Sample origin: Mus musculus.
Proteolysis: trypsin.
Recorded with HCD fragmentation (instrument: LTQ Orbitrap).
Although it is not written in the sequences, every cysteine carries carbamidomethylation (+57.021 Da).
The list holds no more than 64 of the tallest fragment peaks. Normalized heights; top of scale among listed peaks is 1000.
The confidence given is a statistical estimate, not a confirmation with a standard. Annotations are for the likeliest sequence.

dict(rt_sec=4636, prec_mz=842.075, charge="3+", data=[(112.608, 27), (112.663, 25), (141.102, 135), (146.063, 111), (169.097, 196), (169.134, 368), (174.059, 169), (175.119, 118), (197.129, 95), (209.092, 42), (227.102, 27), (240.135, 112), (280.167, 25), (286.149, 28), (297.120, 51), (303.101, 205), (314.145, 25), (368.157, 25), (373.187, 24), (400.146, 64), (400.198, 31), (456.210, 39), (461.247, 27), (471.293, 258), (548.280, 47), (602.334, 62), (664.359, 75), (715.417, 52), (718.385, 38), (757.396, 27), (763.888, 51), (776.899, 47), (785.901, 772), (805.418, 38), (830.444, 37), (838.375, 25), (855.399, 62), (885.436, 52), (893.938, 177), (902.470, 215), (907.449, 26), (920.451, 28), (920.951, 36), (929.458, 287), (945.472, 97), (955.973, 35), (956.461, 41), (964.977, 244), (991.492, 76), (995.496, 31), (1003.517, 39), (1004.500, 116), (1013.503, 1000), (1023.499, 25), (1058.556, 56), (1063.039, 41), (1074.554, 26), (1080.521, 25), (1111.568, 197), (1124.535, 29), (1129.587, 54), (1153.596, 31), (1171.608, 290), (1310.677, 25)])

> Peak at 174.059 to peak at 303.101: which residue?
The peaks are 129.042 apart, matching glutamate (E) with residue mass 129.043.

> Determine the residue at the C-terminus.
Arginine [R].

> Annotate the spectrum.
141.10: PA-CO internal | 146.06: a1 | 169.10: PA internal | 169.13: PV-CO internal | 174.06: b1 | 175.12: y1 | 197.13: PV internal | 209.09: EP-H2O internal | 227.10: EP internal | 240.14: PAA internal | 286.15: y2-NH3 | 303.10: b2 | 373.19: y3-NH3 | 456.21: PAATD internal | 461.25: y4 | 548.28: y5 | 664.36: y13(2+) | 718.39: y7 | 757.40: y15(2+) | 776.90: y16-H2O(2+) | 785.90: y16(2+) | 805.42: y8 | 885.44: y9-NH3 | 893.94: y18(2+) | 902.47: y9 | 920.45: y19-H2O(2+) | 920.95: y19-NH3(2+) | 929.46: y19(2+) | 955.97: y20-H2O(2+) | 956.46: y20-NH3(2+) | 964.98: y20(2+) | 1003.52: y10 | 1004.50: y21-H2O(2+) | 1013.50: y21(2+) | 1063.04: y22(2+) | 1074.55: y11 | 1111.57: y23(2+) | 1153.60: y12-H2O | 1171.61: y12 | 1310.68: y13-NH3

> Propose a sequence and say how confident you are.
1. (+42.01)-MEPVPAATDGGERPATPSGLSASQR (very high, 99%)

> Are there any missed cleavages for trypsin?
Zero.

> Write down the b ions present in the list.
b1 and b2.